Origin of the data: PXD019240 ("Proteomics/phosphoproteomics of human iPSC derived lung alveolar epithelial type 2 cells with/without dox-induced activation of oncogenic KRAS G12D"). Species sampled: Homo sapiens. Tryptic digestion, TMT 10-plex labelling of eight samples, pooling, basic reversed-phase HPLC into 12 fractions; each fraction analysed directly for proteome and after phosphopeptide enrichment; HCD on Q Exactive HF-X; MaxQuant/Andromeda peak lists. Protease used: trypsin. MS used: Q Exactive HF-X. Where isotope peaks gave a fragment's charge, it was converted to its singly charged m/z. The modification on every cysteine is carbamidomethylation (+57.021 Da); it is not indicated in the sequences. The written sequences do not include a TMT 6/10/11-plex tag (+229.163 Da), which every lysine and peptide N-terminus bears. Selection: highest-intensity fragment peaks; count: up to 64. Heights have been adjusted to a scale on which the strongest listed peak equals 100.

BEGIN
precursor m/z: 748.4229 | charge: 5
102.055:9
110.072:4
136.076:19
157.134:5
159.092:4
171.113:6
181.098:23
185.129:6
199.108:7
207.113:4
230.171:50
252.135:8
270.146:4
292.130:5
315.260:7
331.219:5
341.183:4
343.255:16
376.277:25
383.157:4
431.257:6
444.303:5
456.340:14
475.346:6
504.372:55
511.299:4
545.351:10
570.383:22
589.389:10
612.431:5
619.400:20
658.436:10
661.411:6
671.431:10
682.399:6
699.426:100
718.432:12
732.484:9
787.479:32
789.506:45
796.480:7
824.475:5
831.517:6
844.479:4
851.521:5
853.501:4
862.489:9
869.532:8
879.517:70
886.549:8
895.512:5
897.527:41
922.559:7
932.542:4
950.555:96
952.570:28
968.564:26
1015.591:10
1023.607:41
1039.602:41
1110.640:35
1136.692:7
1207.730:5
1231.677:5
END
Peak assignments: 376.277 is y1+; 612.431 is b4+; 102.055 is imm(E); 110.072 is imm(H); 136.076 is imm(Y); 159.092 is imm(W); 230.171 is cleaved tag
Candidate: VVLAYEPVWAIGTGKTATPQQAQEVHEK
Certainty: 60%
Measured neutral mass: 3737.078 Da